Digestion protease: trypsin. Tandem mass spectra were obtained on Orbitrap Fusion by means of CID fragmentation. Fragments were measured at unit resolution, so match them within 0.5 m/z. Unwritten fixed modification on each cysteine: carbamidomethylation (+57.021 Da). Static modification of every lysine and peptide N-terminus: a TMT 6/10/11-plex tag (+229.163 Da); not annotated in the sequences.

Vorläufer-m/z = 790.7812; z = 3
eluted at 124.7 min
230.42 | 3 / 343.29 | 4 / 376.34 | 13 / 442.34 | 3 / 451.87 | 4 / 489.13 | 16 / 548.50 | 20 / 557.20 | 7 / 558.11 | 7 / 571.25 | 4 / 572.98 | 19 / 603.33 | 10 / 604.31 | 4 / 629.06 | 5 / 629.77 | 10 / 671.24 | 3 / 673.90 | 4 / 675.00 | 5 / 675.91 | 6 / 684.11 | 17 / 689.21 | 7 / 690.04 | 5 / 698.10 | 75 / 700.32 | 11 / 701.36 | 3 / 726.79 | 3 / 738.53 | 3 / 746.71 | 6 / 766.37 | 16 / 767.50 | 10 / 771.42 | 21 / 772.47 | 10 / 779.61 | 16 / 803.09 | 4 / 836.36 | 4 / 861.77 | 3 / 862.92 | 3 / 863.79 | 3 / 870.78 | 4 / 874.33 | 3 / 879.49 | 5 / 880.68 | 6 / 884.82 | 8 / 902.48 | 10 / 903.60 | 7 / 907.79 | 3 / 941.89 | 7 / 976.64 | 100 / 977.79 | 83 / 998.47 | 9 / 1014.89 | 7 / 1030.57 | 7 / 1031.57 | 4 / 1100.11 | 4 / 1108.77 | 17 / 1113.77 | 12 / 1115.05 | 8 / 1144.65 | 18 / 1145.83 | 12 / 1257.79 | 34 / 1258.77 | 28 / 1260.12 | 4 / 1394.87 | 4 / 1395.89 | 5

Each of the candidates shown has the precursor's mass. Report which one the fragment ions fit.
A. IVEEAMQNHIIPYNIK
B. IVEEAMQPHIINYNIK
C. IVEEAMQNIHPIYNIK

C (IVEEAMQNIHPIYNIK). b and y ions that find a matching peak: 23 for A, 20 for B and 27 for C.

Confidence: 99%
Fragment assignments:
- 376.34: y1
- 603.33: y3
- 766.37: y4
- 879.49: y5
- 976.64: y6
- 1113.77: y7
- 1014.89: y15++
- 343.29: b1
- 442.34: b2
- 571.25: b3
- 700.32: b4
- 771.42: b5
- 902.48: b6
- 1030.57: b7
- 1144.65: b8
- 572.98: b8++
- 1257.79: b9
- 629.77: b9++
- 1394.87: b10
- 698.10: b10++
- 803.09: b12++
- 998.47: b15++
- 489.13: y2 or y6++
- 604.31: y3 isotope
- 701.36: b4 isotope
- 767.50: y4 isotope
- 772.47: b5 isotope
- 903.60: b6 isotope
- 1031.57: b7 isotope
- 1145.83: b8 isotope
- 1258.77: b9 isotope